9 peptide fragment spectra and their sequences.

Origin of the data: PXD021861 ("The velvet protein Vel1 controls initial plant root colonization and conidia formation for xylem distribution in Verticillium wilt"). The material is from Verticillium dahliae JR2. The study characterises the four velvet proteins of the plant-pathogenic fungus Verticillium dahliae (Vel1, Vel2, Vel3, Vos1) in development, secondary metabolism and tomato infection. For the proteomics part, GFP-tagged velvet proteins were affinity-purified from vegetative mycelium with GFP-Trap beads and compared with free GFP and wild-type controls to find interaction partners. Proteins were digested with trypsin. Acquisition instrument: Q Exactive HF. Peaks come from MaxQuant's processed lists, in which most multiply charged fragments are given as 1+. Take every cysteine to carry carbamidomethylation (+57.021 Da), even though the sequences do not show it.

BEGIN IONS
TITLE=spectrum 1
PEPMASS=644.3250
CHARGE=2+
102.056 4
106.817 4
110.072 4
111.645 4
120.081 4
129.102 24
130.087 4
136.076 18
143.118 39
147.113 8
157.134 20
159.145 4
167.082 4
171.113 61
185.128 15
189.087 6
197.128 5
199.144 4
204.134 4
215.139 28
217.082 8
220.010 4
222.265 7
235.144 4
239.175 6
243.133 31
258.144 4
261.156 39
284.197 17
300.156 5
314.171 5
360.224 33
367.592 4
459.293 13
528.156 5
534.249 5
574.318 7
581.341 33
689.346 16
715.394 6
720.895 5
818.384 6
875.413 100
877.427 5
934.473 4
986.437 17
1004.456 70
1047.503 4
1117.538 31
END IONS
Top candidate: VALEGEDDVVGGK
How sure: 0.99
Calculated monoisotopic mass: 1286.6354 Da
Mass error: +0.0 ppm
Marked peaks: 147.113 = y1+; 204.134 = y2+; 261.156 = y3+; 360.224 = y4+; 459.293 = y5+; 574.318 = y6+; 689.346 = y7+; 818.384 = y8+; 875.413 = y9+; 1004.456 = y10+; 1117.538 = y11+; 171.113 = b2+; 284.197 = b3+; 129.102 = y1-H2O+; 130.087 = y1-NH3+; 986.437 = y10-H2O+; 143.118 = a2+; 157.134 = internal AL-CO; 185.128 = internal AL; 199.144 = internal VV; 215.139 = internal LE-CO; 243.133 = internal LE; 300.156 = internal LEG; 314.171 = internal ALE; 102.056 = immonium E

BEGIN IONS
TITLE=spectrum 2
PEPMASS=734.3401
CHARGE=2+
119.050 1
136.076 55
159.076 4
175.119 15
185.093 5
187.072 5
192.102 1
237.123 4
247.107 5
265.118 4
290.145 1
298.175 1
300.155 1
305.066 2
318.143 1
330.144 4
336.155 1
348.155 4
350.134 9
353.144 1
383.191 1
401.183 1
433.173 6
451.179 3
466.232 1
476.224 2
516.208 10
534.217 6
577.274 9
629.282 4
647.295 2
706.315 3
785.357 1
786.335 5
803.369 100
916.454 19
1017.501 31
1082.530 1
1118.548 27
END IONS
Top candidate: DAYTTLPETWDR
How sure: 0.99
Calculated monoisotopic mass: 1466.6678 Da
Mass error: -1.4 ppm
Marked peaks: 175.119 = y1+; 290.145 = y2+; 476.224 = y3+; 577.274 = y4+; 706.315 = y5+; 803.369 = y6+; 916.454 = y7+; 1017.501 = y8+; 1118.548 = y9+; 187.072 = b2+; 350.134 = b3+; 451.179 = b4+; 785.357 = y6-H2O+; 786.335 = y6-NH3+; 433.173 = b4-H2O+; 534.217 = b5-H2O+; 159.076 = a2+; 237.123 = internal YT-CO; 247.107 = internal YT-H2O; 265.118 = internal YT; 318.143 = internal AYT-H2O; 336.155 = internal AYT; 136.076 = immonium Y

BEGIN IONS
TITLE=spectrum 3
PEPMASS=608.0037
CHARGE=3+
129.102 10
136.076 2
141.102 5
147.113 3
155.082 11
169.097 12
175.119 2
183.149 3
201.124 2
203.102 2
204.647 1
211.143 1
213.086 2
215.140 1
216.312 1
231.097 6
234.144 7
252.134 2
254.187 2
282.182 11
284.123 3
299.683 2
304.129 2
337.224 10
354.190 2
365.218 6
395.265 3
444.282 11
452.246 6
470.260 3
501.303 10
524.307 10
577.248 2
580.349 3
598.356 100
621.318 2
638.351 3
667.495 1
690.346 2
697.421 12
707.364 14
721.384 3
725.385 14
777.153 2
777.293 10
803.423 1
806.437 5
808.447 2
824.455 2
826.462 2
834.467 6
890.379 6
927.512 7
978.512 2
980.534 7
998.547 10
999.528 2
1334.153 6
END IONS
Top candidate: PAILENSVATEVPGPLSK
How sure: 0.99
Calculated monoisotopic mass: 1820.9884 Da
Mass error: +0.5 ppm
Marked peaks: 147.113 = y1+; 234.144 = y2+; 444.282 = y4+; 501.303 = y5+; 598.356 = y6+; 299.683 = y6++; 697.421 = y7+; 826.462 = y8+; 927.512 = y9+; 998.547 = y10+; 169.097 = b2+; 282.182 = b3+; 395.265 = b4+; 524.307 = b5+; 638.351 = b6+; 725.385 = b7+; 824.455 = b8+; 129.102 = y1-H2O+; 580.349 = y6-H2O+; 808.447 = y8-H2O+; 980.534 = y10-H2O+; 621.318 = b6-NH3+; 707.364 = b7-H2O+; 806.437 = b8-H2O+; 978.512 = b10-H2O+; 141.102 = a2+; 254.187 = a3+; 155.082 = internal PG; 183.149 = internal PL-CO; 201.124 = internal LS; 203.102 = internal TE-CO; 211.143 = internal PL; 213.086 = internal TE-H2O; 231.097 = internal TE; 252.134 = internal PGP; 365.218 = internal PGPL; 470.260 = internal ILEN

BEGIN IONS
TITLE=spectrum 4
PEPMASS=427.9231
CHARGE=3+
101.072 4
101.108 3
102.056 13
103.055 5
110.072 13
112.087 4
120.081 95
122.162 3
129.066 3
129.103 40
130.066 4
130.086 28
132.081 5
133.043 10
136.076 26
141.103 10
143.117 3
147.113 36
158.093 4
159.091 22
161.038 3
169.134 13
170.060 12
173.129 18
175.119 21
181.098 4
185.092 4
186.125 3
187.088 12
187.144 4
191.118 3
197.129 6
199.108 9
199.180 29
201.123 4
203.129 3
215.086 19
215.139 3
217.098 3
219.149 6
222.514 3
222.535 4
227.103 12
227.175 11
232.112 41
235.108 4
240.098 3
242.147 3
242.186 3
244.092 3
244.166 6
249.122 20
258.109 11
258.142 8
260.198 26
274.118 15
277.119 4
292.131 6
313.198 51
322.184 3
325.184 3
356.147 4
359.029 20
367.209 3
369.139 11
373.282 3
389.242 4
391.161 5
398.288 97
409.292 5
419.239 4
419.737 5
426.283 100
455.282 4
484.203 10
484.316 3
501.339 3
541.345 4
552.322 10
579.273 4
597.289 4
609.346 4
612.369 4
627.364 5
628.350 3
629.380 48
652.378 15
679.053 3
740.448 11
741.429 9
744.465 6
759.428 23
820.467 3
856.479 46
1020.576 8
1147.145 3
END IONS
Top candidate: RVGLPEEQILK
How sure: 0.99
Calculated monoisotopic mass: 1280.7452 Da
Mass error: +1.7 ppm
Marked peaks: 147.113 = y1+; 260.198 = y2+; 373.282 = y3+; 187.144 = y3++; 501.339 = y4+; 759.428 = y6+; 856.479 = y7+; 313.198 = b3+; 426.283 = b4+; 652.378 = b6+; 129.103 = y1-H2O+; 130.086 = y1-NH3+; 242.186 = y2-H2O+; 484.316 = y4-NH3+; 612.369 = y5-H2O+; 419.737 = y7-H2O++; 120.081 = b2-NH3++; 398.288 = a4+; 356.147 = internal PEE; 484.203 = internal PEEQ; 597.289 = internal PEEQI; 101.072 = immonium Q; 101.108 = immonium K; 102.056 = immonium E; 112.087 = immonium R-NH3

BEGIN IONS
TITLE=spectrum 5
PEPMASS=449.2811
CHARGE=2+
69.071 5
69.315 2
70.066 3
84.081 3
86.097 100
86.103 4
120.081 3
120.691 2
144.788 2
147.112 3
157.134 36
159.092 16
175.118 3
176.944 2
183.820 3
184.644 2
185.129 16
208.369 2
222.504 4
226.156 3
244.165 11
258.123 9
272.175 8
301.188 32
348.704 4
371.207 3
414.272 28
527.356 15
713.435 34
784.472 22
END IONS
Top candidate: IAWILGPK
How sure: 0.99
Calculated monoisotopic mass: 896.5484 Da
Mass error: -0.8 ppm
Marked peaks: 147.112 = y1+; 244.165 = y2+; 301.188 = y3+; 414.272 = y4+; 527.356 = y5+; 713.435 = y6+; 784.472 = y7+; 185.129 = b2+; 371.207 = b3+; 226.156 = y2-H2O+; 348.704 = y6-NH3++; 157.134 = a2+; 258.123 = internal AW; 70.066 = immonium P; 84.081 = immonium K-NH3; 86.097 = immonium L/I; 159.092 = immonium W

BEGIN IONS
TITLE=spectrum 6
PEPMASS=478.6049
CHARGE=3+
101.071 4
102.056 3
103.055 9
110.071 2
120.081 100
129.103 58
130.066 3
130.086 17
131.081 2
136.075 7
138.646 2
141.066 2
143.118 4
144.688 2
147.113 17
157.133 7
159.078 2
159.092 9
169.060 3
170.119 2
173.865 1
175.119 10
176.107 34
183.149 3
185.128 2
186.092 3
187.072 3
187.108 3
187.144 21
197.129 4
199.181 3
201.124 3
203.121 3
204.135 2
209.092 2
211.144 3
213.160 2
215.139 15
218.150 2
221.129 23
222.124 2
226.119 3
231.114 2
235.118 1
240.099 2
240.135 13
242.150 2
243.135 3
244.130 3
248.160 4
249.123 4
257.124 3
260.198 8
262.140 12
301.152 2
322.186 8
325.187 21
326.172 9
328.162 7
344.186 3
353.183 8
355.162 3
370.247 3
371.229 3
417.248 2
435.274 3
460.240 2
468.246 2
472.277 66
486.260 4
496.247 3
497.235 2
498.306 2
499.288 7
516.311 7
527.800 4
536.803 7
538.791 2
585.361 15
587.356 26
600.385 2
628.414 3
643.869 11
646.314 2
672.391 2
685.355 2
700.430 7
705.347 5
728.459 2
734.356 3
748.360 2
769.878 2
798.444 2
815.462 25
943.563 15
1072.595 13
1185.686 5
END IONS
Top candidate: FTIEKDIAQQIK
How sure: 0.99
Calculated monoisotopic mass: 1432.7926 Da
Mass error: +0.2 ppm
Marked peaks: 147.113 = y1+; 260.198 = y2+; 516.311 = y4+; 587.356 = y5+; 700.430 = y6+; 815.462 = y7+; 943.563 = y8+; 472.277 = y8++; 1072.595 = y9+; 536.803 = y9++; 1185.686 = y10+; 643.869 = y11++; 249.123 = b2+; 129.103 = y1-H2O+; 130.086 = y1-NH3+; 370.247 = y3-H2O+; 371.229 = y3-NH3+; 498.306 = y4-H2O+; 499.288 = y4-NH3+; 798.444 = y7-NH3+; 527.800 = y9-H2O++; 231.114 = b2-H2O+; 221.129 = a2+; 157.133 = internal IA-CO; 185.128 = internal IA; 187.144 = internal TI-CO; 197.129 = internal TI-H2O; 215.139 = internal TI; 242.150 = internal QI; 243.135 = internal IE; 244.130 = internal KD; 257.124 = internal QQ; 328.162 = internal AQQ; 486.260 = internal IEKD; 101.071 = immonium Q; 102.056 = immonium E; 120.081 = immonium F

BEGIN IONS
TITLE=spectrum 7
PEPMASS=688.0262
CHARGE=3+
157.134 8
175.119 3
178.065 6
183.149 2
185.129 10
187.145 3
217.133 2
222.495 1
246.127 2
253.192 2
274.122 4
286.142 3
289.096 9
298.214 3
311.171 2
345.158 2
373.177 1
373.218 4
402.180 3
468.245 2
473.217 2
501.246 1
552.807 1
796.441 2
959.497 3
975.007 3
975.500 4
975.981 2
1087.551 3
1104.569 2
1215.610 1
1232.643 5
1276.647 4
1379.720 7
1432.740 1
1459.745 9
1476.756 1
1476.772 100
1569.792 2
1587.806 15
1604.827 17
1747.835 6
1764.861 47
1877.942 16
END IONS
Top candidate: LAICQPFQQYANVRPTR
How sure: 0.99
Calculated monoisotopic mass: 2061.0578 Da
Mass error: -0.5 ppm
Marked peaks: 175.119 = y1+; 373.218 = y3+; 552.807 = y9++; 1232.643 = y10+; 1379.720 = y11+; 1476.772 = y12+; 1604.827 = y13+; 1764.861 = y14+; 1877.942 = y15+; 975.007 = y16++; 185.129 = b2+; 298.214 = b3+; 796.441 = y7-NH3+; 959.497 = y8-NH3+; 1087.551 = y9-NH3+; 1215.610 = y10-NH3+; 1459.745 = y12-NH3+; 1587.806 = y13-NH3+; 1747.835 = y14-NH3+; 157.134 = a2+; 246.127 = internal IC-CO; 274.122 = internal IC; 289.096 = internal CQ; 345.158 = internal AIC; 402.180 = internal ICQ; 473.217 = internal AICQ; 501.246 = internal QPFQ; 975.500 = y16++ isotope

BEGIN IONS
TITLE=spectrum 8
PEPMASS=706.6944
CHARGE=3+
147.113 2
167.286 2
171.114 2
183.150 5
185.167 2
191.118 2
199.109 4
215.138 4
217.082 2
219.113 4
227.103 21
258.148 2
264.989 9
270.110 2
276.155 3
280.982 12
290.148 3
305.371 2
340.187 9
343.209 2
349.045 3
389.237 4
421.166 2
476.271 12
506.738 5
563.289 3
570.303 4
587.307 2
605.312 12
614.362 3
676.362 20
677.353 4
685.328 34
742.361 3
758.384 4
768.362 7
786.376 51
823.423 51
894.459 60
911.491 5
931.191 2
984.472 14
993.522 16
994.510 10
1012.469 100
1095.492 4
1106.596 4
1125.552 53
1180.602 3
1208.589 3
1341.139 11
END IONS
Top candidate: RGQLDDTPELVAFAESLEK
How sure: 0.99
Calculated monoisotopic mass: 2117.0641 Da
Mass error: -1.3 ppm
Marked peaks: 147.113 = y1+; 276.155 = y2+; 389.237 = y3+; 476.271 = y4+; 605.312 = y5+; 676.362 = y6+; 823.423 = y7+; 894.459 = y8+; 993.522 = y9+; 1106.596 = y10+; 570.303 = b5+; 685.328 = b6+; 786.376 = b7+; 1012.469 = b9+; 506.738 = b9++; 1125.552 = b10+; 563.289 = b10++; 258.148 = y2-H2O+; 587.307 = y5-H2O+; 768.362 = b7-H2O+; 758.384 = a7+; 984.472 = a9+; 171.114 = internal VA; 191.118 = internal AF-CO; 199.109 = internal TP; 217.082 = internal DT; 219.113 = internal AF; 227.103 = internal PE; 290.148 = internal AFA; 340.187 = internal PEL

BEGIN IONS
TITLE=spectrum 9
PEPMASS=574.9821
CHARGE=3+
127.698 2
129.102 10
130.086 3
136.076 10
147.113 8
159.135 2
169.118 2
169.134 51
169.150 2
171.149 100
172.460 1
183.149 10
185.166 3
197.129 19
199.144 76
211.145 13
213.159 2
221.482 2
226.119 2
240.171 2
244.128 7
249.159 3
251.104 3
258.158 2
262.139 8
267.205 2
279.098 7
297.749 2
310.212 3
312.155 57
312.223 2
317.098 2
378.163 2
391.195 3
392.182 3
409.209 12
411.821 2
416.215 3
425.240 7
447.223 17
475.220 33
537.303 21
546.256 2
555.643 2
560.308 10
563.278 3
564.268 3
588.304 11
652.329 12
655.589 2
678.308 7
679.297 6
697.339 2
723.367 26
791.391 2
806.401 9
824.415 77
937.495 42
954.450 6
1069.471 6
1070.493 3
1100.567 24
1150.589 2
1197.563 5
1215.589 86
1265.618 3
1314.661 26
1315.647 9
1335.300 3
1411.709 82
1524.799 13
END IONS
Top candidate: VVLPVDYITADKFDK
How sure: 0.99
Calculated monoisotopic mass: 1721.9240 Da
Mass error: +0.3 ppm
Marked peaks: 147.113 = y1+; 262.139 = y2+; 409.209 = y3+; 537.303 = y4+; 652.329 = y5+; 723.367 = y6+; 824.415 = y7+; 937.495 = y8+; 1100.567 = y9+; 1215.589 = y10+; 1314.661 = y11+; 1411.709 = y12+; 1524.799 = y13+; 199.144 = b2+; 129.102 = y1-H2O+; 130.086 = y1-NH3+; 244.128 = y2-H2O+; 391.195 = y3-H2O+; 392.182 = y3-NH3+; 806.401 = y7-H2O+; 171.149 = a2+; 169.134 = internal PV-CO; 183.149 = internal LP-CO; 185.166 = internal VL-CO; 197.129 = internal PV; 211.145 = internal LP; 213.159 = internal VL; 251.104 = internal DY-CO; 279.098 = internal DY; 310.212 = internal VLP; 312.155 = internal PVD; 378.163 = internal VDY; 416.215 = internal TADK; 425.240 = internal LPVD; 475.220 = internal PVDY; 588.304 = internal PVDYI; 136.076 = immonium Y